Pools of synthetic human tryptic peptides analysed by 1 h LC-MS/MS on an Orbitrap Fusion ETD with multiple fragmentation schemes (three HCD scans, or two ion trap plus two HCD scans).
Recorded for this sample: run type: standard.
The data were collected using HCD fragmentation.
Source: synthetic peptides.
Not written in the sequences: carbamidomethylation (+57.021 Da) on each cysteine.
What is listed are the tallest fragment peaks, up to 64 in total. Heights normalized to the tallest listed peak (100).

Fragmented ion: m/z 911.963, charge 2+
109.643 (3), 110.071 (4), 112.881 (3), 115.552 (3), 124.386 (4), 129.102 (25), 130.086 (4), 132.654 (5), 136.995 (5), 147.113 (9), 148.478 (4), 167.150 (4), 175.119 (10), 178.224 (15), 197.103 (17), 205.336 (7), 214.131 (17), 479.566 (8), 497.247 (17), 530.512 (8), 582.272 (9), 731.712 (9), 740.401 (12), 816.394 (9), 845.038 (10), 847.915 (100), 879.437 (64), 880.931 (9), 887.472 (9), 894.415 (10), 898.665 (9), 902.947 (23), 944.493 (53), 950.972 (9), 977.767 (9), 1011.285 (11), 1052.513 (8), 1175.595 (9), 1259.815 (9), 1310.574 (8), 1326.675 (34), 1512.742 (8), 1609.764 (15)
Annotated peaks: [(147.11, "y1"), (740.40, "y7"), (887.47, "y8"), (944.49, "y9"), (1326.68, "y13"), (1512.74, "y15"), (214.13, "b2"), (497.25, "b5"), (879.44, "b9"), (129.10, "y1-H2O"), (130.09, "y1-NH3"), (197.10, "b2-NH3"), (582.27, "b12-NH3++"), (902.95, "prec-H2O++")]
Best hit: GRPGEPGLDGFPGPRGEK, good
Intensity explained: 49%
Observed mass: 1821.911 Da